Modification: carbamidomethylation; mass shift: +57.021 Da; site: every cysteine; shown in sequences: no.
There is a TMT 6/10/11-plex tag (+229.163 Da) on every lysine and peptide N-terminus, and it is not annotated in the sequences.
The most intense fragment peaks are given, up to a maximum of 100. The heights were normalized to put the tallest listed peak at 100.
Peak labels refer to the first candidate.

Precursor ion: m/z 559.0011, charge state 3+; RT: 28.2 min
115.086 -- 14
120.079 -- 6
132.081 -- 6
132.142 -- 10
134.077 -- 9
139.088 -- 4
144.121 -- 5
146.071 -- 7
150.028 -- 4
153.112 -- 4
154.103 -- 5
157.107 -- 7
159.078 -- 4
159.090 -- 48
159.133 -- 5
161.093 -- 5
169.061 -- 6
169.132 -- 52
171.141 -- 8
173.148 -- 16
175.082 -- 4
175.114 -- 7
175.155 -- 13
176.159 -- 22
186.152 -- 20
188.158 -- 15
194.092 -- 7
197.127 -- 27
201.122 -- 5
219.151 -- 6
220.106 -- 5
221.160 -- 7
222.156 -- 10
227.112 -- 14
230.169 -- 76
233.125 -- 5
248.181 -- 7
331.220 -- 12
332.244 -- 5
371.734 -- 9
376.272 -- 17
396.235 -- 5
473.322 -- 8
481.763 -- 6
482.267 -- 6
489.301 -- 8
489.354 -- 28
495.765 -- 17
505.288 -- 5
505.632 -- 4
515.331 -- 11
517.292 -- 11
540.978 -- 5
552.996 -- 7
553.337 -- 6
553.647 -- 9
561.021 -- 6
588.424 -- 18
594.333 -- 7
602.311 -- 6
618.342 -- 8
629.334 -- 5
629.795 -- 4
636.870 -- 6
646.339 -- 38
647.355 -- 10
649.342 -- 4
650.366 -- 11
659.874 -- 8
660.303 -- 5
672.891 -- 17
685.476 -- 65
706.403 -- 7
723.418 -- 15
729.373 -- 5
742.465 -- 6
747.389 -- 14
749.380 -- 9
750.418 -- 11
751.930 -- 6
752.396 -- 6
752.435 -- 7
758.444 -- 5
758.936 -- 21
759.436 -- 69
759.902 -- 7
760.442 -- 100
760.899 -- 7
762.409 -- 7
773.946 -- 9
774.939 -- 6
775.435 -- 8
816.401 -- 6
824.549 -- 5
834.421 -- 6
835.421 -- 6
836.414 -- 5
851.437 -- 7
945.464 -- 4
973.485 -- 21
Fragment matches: [(376.27, "y1 +K"), (489.35, "y2 +L"), (588.42, "y3 +V"), (685.48, "y4 +P"), (515.33, "y7(2+) +TSR"), (672.89, "y9(2+) +WE"), (331.22, "b1 +T"), (517.29, "b2 +W"), (646.34, "b3 +E"), (747.39, "b4 +T"), (834.42, "b5 +S"), (495.77, "b6(2+) +R"), (650.37, "b9(2+) +PVL"), (824.55, "y5-NH3"), (729.37, "b4-H2O"), (816.40, "b5-H2O"), (973.49, "b6-NH3"), (489.30, "a2"), (618.34, "a3"), (553.00, "precursor-H2O(3+)"), (553.34, "precursor-NH3(3+)"), (159.09, "imm W"), (230.17, "tag ion"), (835.42, "b5 13C")]
Candidates, best first:
- TWETSRPVLK (weak)
- TWESTRPVLK (weak)

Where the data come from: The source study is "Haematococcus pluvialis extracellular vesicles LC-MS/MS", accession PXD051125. Experimental condition: organism: Haematococcus pluvialis; material: extracellular vesicles from culture medium; treatment: high light (350 µmol/m2/s) and sodium acetate (45 mM) stress; extract: exosome protein extraction kit, tryptic peptides; method: TMT labelling, HPLC fractionation, LC-MS/MS. Digestion was done with trypsin.